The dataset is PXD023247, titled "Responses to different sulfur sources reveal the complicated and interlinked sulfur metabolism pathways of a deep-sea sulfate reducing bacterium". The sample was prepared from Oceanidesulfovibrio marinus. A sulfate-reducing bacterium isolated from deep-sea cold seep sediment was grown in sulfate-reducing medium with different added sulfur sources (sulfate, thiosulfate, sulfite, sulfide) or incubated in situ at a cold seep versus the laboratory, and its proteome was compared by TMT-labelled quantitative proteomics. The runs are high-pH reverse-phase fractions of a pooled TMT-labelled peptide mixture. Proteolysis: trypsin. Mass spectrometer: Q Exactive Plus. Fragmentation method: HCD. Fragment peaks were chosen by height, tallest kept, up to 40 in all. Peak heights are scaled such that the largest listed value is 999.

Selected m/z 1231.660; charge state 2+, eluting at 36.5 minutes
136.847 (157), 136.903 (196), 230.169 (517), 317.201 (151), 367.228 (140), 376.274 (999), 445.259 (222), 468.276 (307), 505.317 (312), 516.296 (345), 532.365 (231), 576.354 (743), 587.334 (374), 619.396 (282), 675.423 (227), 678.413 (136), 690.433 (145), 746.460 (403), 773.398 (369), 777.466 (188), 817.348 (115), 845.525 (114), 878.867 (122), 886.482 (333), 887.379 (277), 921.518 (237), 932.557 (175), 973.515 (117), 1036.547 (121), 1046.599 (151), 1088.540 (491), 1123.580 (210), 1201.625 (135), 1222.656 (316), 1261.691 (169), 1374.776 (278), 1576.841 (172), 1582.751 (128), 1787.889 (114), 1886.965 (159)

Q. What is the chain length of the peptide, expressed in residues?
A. Its length is 21 residues.

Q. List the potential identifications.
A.
1) [+229.1629]-SGAAAGEISDLSQNSVAVAEK[+229.1629] (prob. 0.99)

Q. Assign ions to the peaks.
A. y1 = 376.274, y2 = 505.317, y3 = 576.354, y4 = 675.423, y5 = 746.460, y6 = 845.525, y7 = 932.557, y8 = 1046.599, y10 = 1261.691, y11 = 1374.776, y13 = 1576.841, b1 = 317.201, b3 = 445.259, b4 = 516.296, b5 = 587.334, b7 = 773.398, b8 = 886.482, b9 = 973.515, b10 = 1088.540, b11 = 1201.625, b17 = 1787.889, b18 = 1886.965, parent-H2O(2+) = 1222.656, cleaved tag = 230.169

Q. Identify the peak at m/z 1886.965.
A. What appears at m/z 1886.965 is b18, namely the first 18 residues (SGAAAGEISDLSQNSVAV), charge 1+.

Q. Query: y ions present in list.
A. y1, y2, y3, y4, y5, y6, y7, y8, y10, y11 and y13.

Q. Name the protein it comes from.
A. Methyl-accepting chemotaxis protein (E8L03_18995, A0ABX6NKY2), residues 503 to 523; number of other genes with the same peptide: 1.

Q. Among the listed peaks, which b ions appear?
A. b1, b3, b4, b5, b7, b8, b9, b10, b11, b17 and b18.